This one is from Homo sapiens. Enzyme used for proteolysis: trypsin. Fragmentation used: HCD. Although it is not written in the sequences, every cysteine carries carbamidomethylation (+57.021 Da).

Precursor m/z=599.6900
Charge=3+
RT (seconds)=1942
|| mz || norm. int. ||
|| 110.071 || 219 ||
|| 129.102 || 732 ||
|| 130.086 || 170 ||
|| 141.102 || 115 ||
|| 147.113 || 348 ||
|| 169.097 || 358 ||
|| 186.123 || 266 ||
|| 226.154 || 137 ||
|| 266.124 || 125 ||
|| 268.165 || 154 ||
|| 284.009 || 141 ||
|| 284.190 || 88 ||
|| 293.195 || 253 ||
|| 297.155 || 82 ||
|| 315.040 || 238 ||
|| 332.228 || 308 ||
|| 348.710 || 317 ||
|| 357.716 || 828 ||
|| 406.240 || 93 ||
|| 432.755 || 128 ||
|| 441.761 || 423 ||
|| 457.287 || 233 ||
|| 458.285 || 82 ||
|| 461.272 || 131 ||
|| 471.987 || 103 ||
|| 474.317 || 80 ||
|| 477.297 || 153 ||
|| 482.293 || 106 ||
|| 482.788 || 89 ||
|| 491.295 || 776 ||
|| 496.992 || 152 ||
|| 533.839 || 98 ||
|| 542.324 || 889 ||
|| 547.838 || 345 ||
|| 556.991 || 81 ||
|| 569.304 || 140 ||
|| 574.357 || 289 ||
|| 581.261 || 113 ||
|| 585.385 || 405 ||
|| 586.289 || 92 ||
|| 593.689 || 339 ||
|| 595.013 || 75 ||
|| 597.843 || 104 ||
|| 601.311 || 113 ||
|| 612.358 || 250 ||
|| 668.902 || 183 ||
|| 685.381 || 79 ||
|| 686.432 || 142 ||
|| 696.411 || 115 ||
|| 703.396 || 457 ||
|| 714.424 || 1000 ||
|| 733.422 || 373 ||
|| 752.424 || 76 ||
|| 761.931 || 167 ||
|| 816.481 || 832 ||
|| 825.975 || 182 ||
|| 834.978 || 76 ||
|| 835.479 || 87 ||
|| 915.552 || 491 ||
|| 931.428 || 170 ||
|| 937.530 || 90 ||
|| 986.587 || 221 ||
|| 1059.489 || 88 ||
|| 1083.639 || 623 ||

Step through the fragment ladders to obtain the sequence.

For the precursor at m/z 599.6900 in charge state 3+, the neutral mass is 1796.048 Da.

Beginning at water plus a proton (19.018), read the y ions from the C-terminus:
y1 147.113: +128.095 = K
y3 332.228: +185.115 = a mass that would fit G + K
y4 461.272: +129.044 = E
y5 574.357: +113.085 = L/I
y6 703.396: +129.039 = E
y7 816.481: +113.085 = L/I
y8 915.552: +99.071 = V
y9 986.587: +71.035 = A
y10 1083.639: +97.052 = P
Interval from the last y ion to the full peptide (MH+): 713.42 = a gap of unknown composition

Here is the b series, read from the N-terminus and starting from a proton (1.007):
b? 457.287: +456.280 = a gap of unknown composition
b? 585.385: +128.098 = K
b? 714.424: +129.039 = E

These steps get as far as <456.280>KEPAVLELE<185.115>K, leaving the gaps open. Read L as L or I.

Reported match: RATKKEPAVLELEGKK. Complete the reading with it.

- RATK: calculated 456.281, observed 456.280
- GK: calculated 185.116, observed 185.115
Calculated mass 1796.052 Da; observed 1796.048 Da.

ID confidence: confident
Fragment annotation: 129.102 (y1-H2O); 130.086 (y1-NH3); 141.102 (int(PA-CO)); 147.113 (y1); 169.097 (int(PA)); 186.123 (int(GK)); 268.165 (int(PAV)); 284.190 (b5-H2O 2+); 293.195 (b5 2+); 332.228 (y3); 348.710 (b6-H2O 2+); 357.716 (b6 2+); 406.240 (b7 2+); 432.755 (b8-H2O 2+); 441.761 (b8 2+); 457.287 (b4); 461.272 (y4); 482.293 (b9-H2O 2+); 491.295 (b9 2+); 542.324 (y10 2+); 547.838 (b10 2+); 574.357 (y5); 585.385 (b5); 593.689 (p-H2O 3+); 597.843 (y11-H2O 2+); 612.358 (b11 2+); 668.902 (b12 2+); 685.381 (y6-H2O); 686.432 (a6); 696.411 (b6-H2O); 703.396 (y6); 714.424 (b6); 733.422 (b13 2+); 761.931 (b14 2+); 816.481 (y7); 825.975 (b15 2+); 915.552 (y8); 986.587 (y9); 1083.639 (y10)